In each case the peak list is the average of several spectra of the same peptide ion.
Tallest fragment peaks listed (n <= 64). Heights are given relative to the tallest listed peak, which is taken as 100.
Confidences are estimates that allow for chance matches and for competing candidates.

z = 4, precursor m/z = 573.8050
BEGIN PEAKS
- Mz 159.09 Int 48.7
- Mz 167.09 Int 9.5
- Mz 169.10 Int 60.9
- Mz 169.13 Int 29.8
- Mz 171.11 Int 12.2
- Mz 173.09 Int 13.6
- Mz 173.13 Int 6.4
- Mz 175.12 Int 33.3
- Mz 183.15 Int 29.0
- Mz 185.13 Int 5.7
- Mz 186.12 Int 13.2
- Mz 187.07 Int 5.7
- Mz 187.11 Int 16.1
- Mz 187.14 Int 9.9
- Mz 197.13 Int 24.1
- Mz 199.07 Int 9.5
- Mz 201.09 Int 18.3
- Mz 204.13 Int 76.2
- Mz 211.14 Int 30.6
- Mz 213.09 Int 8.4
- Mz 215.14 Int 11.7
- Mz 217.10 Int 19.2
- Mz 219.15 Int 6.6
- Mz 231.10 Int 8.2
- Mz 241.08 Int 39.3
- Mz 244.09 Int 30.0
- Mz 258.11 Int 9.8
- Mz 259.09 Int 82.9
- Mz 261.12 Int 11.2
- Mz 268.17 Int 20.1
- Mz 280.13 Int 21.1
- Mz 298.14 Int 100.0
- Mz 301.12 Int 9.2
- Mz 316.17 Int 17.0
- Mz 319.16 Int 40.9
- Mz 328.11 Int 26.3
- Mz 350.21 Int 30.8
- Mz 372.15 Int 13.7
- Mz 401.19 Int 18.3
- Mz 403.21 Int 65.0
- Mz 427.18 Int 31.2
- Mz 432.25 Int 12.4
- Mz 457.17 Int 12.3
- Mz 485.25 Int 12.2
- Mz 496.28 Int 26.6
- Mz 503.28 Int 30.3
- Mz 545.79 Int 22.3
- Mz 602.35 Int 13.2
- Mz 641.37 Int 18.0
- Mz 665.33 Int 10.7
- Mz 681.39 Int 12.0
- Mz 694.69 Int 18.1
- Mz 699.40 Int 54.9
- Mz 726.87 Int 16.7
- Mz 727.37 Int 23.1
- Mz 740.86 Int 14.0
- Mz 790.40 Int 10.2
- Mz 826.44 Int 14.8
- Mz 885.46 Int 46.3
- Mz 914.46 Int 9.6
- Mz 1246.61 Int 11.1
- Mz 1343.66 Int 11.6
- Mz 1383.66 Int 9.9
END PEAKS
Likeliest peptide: IPAEEVTVRFEQGHPVALN(+0.98)GK
Chance of being right: 0.90
PTMs: deamidation on N19; Molecular formula: C102H162N28O32; Calculated mass: 2291.1910 Da; Order not fixed by the main ion series: I1-P2, A3-H14, G20-K21
Peak identities:
* 183.15 = a2
* 186.12 = y2-H2O
* 187.11 = y2-NH3
* 204.13 = y2
* 211.14 = b2
* 268.17 = int(PVA)
* 280.13 = int(PAE-H2O)
* 298.14 = int(PAE)
* 319.16 = y3
* 350.21 = y7^2
* 427.18 = int(PAEE)
* 432.25 = y4
* 496.28 = int(PVALN(+0.98))
* 503.28 = y5
* 602.35 = y6
* 694.69 = y19^3
* 699.40 = y7

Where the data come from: Sample origin: Escherichia coli. Fragmentation was carried out by HCD.